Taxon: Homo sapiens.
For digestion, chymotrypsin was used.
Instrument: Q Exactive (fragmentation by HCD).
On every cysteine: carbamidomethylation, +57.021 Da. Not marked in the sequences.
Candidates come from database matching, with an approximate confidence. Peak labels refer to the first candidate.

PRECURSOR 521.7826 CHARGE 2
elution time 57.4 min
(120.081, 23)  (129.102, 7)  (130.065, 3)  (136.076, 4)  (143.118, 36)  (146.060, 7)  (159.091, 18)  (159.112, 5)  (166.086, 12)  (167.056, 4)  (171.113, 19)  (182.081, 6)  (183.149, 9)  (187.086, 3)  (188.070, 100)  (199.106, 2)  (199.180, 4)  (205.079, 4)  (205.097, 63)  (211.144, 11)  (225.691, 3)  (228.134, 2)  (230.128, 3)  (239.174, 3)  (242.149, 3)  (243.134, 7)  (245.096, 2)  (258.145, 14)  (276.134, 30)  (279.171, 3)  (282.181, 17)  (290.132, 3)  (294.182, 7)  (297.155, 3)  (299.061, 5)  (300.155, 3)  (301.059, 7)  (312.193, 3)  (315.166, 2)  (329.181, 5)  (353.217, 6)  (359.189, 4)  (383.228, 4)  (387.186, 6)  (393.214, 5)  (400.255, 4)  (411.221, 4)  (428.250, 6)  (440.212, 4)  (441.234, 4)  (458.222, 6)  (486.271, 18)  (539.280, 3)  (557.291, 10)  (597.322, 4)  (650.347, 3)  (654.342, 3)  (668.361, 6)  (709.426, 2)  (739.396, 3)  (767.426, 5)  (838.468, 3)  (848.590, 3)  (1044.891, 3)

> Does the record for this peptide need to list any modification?
Negative.

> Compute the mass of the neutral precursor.
(m/z − 1.00728) × 2 = 1041.551 Da.

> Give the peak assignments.
y1 205.097
y2 276.134
y4 486.271
b2 171.113
b3 258.145
b4 315.166
b5 428.250
b6 557.291
b7 654.342
b8 767.426
b9 838.468
y1-H2O 187.086
b4-H2O 297.155
b6-H2O 539.280
a2 143.118
a5 400.255
internal-PL-CO 183.149
internal-PL 211.144
internal-LE 243.134
internal-PLA 282.181
internal-GLE 300.155
internal-SGLE 387.186
internal-EPLA 411.221
immonium W 159.091

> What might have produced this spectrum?
1) AVSGLEPLAW, 0.99

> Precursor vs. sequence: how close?
The m/z should be 521.7820 in theory, so the error is +1.1 ppm.